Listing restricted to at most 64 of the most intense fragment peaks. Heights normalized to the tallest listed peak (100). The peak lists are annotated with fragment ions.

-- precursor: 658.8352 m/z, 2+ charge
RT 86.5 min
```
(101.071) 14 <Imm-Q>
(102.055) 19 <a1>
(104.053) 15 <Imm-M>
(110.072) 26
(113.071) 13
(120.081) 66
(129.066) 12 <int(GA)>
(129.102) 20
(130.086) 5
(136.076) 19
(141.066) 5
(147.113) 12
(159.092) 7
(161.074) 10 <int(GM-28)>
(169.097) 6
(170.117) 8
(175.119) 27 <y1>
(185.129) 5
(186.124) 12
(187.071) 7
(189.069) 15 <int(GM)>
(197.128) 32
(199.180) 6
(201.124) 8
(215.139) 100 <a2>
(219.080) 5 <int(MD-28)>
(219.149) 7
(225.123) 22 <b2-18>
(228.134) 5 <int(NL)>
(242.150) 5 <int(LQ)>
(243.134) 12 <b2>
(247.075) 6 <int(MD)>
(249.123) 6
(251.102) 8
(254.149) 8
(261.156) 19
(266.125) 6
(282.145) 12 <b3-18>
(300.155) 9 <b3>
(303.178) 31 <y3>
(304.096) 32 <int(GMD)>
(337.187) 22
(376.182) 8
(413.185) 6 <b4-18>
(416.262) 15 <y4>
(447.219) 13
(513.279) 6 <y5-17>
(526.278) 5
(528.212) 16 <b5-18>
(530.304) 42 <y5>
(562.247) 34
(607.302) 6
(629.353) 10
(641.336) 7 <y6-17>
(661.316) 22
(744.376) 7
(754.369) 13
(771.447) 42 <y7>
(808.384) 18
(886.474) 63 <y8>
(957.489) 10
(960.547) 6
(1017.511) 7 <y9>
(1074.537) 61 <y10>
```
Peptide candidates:
  EIGMDLQNLGAR: high
PTMs: none | Formula: C54H93N17O19S | Backbone bonds with an ion: 8 of 11 | Protein's organism: Dicentrarchus labrax
Further peaks fit a co-eluting peptide: MPHQLFINGEFVDADGGK (3+), giving 147.113 [y1], 261.156 [y3], 376.182 [y4], 447.219 [y5], 562.247 [y6], 607.302 [b5], 661.316 [y7], 754.369 [b6], 808.384 [y8]

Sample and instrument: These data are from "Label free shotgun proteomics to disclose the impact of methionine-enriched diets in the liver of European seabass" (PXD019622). The sample was prepared from Dicentrarchus labrax. Sample details: material: liver; time: 85 days of feeding. The peptides come from proteins digested with trypsin. Instrument of acquisition: Q Exactive.